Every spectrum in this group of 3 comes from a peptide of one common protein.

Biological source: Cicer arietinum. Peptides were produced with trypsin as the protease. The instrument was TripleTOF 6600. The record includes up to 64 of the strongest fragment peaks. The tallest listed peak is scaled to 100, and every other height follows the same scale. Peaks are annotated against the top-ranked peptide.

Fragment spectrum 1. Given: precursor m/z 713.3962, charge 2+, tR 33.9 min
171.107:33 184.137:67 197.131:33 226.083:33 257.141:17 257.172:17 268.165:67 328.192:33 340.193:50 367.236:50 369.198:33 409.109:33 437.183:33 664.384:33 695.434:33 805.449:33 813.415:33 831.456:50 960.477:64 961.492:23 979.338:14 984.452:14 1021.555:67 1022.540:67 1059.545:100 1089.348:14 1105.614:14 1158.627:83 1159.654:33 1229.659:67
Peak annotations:
369.198 → y3
831.456 → y7
960.477 → y8
1059.545 → y9
1158.627 → y10
1229.659 → y11
197.131 → b2
268.165 → b3
367.236 → b4
Best hit: VPAVVEYVLSGHR - 0.99

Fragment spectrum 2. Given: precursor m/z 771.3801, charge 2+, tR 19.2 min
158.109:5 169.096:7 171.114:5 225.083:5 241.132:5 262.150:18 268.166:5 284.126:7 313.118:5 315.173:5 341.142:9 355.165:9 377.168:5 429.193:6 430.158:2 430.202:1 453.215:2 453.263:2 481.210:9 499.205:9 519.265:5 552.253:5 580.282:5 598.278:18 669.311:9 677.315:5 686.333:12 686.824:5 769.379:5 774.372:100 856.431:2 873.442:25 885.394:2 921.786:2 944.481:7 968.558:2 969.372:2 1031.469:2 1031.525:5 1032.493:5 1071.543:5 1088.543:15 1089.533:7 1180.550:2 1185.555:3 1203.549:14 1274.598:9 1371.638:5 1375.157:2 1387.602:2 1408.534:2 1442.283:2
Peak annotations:
262.150 → y2
677.315 → y7
774.372 → y8
873.442 → y9
944.481 → y10
1031.525 → y11
1088.543 → y12
1203.549 → y13
1274.598 → y14
1371.638 → y15
686.333 → y15^2
171.114 → b2
268.166 → b3
598.278 → b7
669.311 → b8
430.202 → y4-H2O
856.431 → y9-NH3
1185.555 → y13-H2O
580.282 → b7-H2O
169.096 → AP internal
284.126 → PAD internal
Best hit: VAPADGSAVPSAAADSR - 0.99

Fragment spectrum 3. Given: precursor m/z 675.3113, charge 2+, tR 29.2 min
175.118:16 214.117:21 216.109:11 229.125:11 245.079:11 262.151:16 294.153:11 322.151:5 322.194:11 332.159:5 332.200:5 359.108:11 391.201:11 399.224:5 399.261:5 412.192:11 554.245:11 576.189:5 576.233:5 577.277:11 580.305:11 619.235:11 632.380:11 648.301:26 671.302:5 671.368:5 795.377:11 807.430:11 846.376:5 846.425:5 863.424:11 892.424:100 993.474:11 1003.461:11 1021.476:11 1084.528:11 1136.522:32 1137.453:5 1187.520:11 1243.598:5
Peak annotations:
175.118 → y1
262.151 → y2
391.201 → y3
577.277 → y4
648.301 → y5
795.377 → y6
892.424 → y7
1021.476 → y8
1136.522 → y9
214.117 → b3
1003.461 → y8-H2O
245.079 → DE internal
Best hit: GGVDEPFAWESR - 0.99

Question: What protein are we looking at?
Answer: Ribonuclease (LOC101488993, A0A1S2YD23).

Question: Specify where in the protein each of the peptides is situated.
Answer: GGVDEPFAWESR (58-69), VAPADGSAVPSAAADSR (461-477), VPAVVEYVLSGHR (589-601).

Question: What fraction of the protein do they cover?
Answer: That is 42 of 989 residues, so 4%.